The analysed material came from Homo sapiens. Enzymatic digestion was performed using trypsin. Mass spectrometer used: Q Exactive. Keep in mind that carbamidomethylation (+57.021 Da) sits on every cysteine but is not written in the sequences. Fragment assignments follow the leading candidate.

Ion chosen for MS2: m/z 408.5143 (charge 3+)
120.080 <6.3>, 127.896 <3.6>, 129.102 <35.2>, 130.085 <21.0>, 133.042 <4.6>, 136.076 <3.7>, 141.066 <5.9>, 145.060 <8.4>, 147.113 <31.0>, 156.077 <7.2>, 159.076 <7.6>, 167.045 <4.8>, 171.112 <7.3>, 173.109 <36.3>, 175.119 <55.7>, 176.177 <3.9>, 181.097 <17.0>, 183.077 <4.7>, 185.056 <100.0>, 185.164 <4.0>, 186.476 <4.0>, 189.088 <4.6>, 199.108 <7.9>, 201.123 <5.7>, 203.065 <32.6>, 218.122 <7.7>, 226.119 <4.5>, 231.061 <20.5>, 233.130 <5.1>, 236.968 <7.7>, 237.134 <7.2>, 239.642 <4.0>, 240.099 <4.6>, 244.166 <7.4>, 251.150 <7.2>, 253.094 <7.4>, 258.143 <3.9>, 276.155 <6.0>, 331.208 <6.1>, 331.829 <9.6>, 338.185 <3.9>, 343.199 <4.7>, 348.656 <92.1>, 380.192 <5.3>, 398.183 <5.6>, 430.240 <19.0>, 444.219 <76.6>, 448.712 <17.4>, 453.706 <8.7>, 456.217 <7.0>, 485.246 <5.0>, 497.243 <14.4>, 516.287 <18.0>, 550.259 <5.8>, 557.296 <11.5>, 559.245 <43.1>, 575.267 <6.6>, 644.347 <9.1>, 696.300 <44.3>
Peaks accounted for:
175.119 y1 +R
444.219 y4 +GPD
559.245 y5 +D
696.300 y6 +H
348.656 y6++
448.712 y8++ +TV
497.243 y9++ +P
331.829 y9+++
231.061 b2 +DD
203.065 a2
171.112 PT-CO internal
181.097 PT-H2O internal
199.108 PT internal
201.123 TV internal
237.134 VH internal
253.094 HD internal
550.259 PTVHD internal
Proposed peptides:
#1 DDPTVHDGPDR (confidence 0.99)
Modifications: none
Elemental formula: C49H74N16O21
Calculated mass: 1222.5214 Da
Share of listed intensity explained: 50%
Backbone bonds with an ion: 6 of 10
Source protein: Inositol hexakisphosphate kinase 1 (IP6K1, Q92551)
Residues: 410-420
Species: Homo sapiens